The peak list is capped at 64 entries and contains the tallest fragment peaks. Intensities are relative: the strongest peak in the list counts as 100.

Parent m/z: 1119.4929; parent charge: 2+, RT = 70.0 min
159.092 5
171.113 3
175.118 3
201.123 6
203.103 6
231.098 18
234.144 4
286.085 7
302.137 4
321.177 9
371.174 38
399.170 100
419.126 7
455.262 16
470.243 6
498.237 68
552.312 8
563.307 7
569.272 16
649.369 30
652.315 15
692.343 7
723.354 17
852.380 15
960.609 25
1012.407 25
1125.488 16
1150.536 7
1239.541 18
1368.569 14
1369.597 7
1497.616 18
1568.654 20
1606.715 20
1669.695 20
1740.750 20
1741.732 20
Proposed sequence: C[Pyro-carbamidomethyl]AALVATAEENLC[Carbamidomethyl]C[Carbamidomethyl]EELSSK
Estimated confidence: 0.70
Runners-up: -
Observed mass: 2236.971 Da
What each peak is:
ion	m/z
int(VA)	171.11
int(LS)	201.12
y2	234.14
b3	286.09
y3	321.18
a4	371.17
b4	399.17
int(C[Carbamidomethyl]EE)	419.13
a5	470.24
b5	498.24
y5	563.31
b6	569.27
b7-H2O	652.32
y6	692.34
b8-H2O	723.35
y7	852.38
y8	1012.41
y9	1125.49
y10	1239.54
y11	1368.57
y12	1497.62
y13	1568.65
y14	1669.70
y15	1740.75

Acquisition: Organism of origin: Homo sapiens. Paclitaxel-arrested 293T cells lysed, anti-FLAG immunoprecipitation, SDS-PAGE, in-gel tryptic digestion; nano-LC C18 120 min gradient, Q Exactive HF-X DDA, ion trap CID MS/MS; Sequest HT/Proteome Discoverer and SAINT scoring. Proteins were proteolysed with trypsin. Peptides were fragmented with HCD.